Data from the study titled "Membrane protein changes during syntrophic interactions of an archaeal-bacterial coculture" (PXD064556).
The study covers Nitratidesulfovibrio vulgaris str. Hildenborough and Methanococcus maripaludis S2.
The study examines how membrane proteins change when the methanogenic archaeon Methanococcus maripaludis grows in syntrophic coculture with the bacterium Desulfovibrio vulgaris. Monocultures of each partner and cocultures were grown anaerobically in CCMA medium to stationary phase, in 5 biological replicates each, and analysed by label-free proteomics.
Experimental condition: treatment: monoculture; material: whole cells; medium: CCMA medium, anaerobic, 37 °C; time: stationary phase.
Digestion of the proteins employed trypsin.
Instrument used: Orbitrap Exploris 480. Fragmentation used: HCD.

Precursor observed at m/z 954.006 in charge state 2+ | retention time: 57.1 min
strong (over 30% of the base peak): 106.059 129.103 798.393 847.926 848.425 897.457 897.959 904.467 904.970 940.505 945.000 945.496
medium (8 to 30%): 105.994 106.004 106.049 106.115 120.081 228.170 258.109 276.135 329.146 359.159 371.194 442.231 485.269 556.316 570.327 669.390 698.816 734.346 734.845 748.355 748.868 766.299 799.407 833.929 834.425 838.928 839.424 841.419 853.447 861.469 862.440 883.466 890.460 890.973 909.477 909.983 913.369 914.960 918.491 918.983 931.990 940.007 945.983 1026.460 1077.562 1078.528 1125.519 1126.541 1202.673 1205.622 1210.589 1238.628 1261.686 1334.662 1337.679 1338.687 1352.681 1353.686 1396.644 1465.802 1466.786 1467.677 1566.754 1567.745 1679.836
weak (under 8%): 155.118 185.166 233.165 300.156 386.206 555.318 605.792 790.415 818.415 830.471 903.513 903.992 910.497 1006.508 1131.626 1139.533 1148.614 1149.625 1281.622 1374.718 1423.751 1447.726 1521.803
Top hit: GAEAKLIFIADDYDPLR, 0.85; alternatively something else, 0.15
Share of listed intensity explained: 11% | Source protein: Lysine--tRNA ligase (lysS, P0CW67) | Organism: Methanococcus maripaludis | Residues whose order the peaks leave open: G1-E3, K5-L6, I7-F8, I9-R17
Fragment ions: immonium F at 120.081; b3 at 258.109; b4 at 329.146; b11-H2O(2+) at 556.316; b6 at 570.327; b8 at 830.471; prec-H2O(2+) at 945.000; prec-NH3(2+) at 945.496; y11 at 1337.679; y11 isotope at 1338.687